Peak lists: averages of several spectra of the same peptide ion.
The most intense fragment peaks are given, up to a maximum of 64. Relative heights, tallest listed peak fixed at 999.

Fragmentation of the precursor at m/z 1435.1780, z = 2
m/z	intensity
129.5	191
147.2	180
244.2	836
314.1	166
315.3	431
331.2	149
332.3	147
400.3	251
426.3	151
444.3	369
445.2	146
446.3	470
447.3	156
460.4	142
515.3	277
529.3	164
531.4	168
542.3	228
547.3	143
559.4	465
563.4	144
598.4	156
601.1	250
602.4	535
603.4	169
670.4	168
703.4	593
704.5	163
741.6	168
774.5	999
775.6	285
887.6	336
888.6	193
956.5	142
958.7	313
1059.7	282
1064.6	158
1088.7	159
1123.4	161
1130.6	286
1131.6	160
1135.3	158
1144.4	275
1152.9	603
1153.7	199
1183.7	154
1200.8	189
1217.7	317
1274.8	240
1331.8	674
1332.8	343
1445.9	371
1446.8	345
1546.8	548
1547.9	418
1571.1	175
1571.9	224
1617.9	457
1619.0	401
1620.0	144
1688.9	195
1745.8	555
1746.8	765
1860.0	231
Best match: ADGSSFPSFNLGAATN[+0.9840]GGSATALATSAEAPK [0.95]
Mods: deamidation on N16
Calculated mass: 2868.3414 Da
Explained intensity: 56%
Order not fixed by the main ion series: A1-S4, S5-N10, G12-A14, A29-P30
Marked peaks: y1 147.2, y2 or b3 244.2, y3 315.3, b4 331.2, b5-18 400.3, y4-18 426.3, y4 444.3, y4 M+1 445.2, y5 515.3, b6-18 547.3, y6 602.4, y6 M+1 603.4, y7 703.4, y7 M+1 704.5, y8 774.5, y8 M+1 775.6, y9 887.6, y9 M+1 888.6, y10 958.7, y11 1059.7, y12 1130.6, y12 M+1 1131.6, y13 1217.7, y14 1274.8, y15 1331.8, y15 M+1 1332.8, y16 1446.8, y17 1547.9, y20 1746.8, y21 1860.0

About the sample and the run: Sample: Zea mays. The fragmentation method was HCD. Fragments were measured at unit resolution, so match them within 0.5 m/z.